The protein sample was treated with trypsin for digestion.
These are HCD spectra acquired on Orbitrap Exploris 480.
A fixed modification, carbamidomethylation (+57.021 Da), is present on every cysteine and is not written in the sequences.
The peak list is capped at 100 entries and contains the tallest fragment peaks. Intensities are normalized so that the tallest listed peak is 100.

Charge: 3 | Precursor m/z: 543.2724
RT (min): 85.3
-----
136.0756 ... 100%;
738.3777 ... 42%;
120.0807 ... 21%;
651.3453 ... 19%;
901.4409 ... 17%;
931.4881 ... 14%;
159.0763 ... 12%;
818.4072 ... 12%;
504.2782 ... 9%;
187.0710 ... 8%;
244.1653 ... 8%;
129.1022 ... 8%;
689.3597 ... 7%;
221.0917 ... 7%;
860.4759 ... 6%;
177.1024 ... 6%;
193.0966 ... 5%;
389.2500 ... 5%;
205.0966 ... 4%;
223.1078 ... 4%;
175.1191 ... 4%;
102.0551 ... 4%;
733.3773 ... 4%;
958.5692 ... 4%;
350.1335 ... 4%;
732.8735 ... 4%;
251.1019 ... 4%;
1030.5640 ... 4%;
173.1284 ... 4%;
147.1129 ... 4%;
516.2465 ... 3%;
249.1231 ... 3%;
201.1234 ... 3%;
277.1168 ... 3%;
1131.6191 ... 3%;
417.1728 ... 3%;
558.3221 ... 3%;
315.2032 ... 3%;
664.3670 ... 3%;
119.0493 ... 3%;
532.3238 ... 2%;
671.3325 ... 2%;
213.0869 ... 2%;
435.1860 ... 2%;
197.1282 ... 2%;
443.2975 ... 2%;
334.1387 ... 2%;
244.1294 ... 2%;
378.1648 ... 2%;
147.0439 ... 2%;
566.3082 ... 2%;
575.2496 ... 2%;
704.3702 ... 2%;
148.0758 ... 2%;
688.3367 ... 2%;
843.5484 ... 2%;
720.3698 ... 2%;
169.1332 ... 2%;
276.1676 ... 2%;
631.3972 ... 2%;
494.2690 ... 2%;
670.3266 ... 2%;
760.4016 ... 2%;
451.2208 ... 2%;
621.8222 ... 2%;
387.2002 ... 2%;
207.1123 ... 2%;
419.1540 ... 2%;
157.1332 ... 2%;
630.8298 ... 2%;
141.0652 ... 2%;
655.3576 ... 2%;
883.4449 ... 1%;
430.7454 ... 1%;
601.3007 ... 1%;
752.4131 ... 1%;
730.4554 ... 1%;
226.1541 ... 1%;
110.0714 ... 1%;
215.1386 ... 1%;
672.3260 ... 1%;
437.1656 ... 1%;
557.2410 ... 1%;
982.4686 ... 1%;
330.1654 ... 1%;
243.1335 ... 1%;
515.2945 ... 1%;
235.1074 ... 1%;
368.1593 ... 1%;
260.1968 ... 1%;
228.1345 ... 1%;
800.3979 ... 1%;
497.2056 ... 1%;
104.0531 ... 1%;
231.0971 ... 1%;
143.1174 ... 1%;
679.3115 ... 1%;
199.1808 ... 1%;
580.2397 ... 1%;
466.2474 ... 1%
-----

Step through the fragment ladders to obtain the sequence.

With m/z 543.2724 and charge 3+, the precursor has a neutral mass of 1626.795 Da.

y ladder, read from the C-terminal end, beginning with water plus a proton (19.018):
y1 147.1129: +128.0951 = K
y2 244.1653: +97.0524 = P
y3 315.2032: +71.0379 = A
y4 443.2975: +128.0943 = K
y5 558.3221: +115.0246 = D
y6 689.3597: +131.0376 = M
y7 818.4072: +129.0475 = E
y8 931.4881: +113.0809 = L/I
y9 1030.5640: +99.0759 = V
y10 1131.6191: +101.0551 = T
From the last y ion to the whole peptide (MH+): 496.18 = a gap, left open

Take a proton (1.007) as the start and read the b series from the N-terminus:
b2 221.0917: +220.0844 = tentatively G + Y, order unknown
b3 368.1593: +147.0676 = F
b4 497.2056: +129.0463 = E

Result: {220.0844}FETVLEMDKAPK, incomplete where a mass is shown. Read L as L or I.

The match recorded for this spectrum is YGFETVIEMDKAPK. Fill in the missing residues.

220.0844 = YG (calculated 220.085)
Peptide mass: 1626.796 Da (calculated).

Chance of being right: 0.99
Ions assigned:
147.11 y1
244.17 y2
315.20 y3
443.30 y4
558.32 y5
689.36 y6
818.41 y7
931.49 y8
466.25 y8^2
1030.56 y9
1131.62 y10
566.31 y10^2
630.83 y11^2
704.37 y12^2
732.87 y13^2
221.09 b2
368.16 b3
497.21 b4
129.10 y1-H2O
226.15 y2-H2O
800.40 y7-H2O
621.82 y11-H2O^2
580.24 b5-H2O
679.31 b6-H2O
193.10 a2
173.13 internal TV-CO
177.10 internal GF-CO
201.12 internal TV
205.10 internal GF
213.09 internal ET-H2O
215.14 internal IE-CO
231.10 internal ET
243.13 internal IE
244.13 internal DK
249.12 internal FE-CO
277.12 internal FE
330.17 internal ETV
334.14 internal GFE
378.16 internal FET
435.19 internal GFET
102.06 immonium E
104.05 immonium M
120.08 immonium F
136.08 immonium Y
733.38 y13^2 13C
Looks chimeric with: DAYSFDLTR, charge 2, m/z 544.26; its peaks: y1 175.12, b2 187.07, y2 276.17, b3 350.13, y3 389.25, b4 437.17, y4 504.28, y5 651.35, y6 738.38, y7 901.44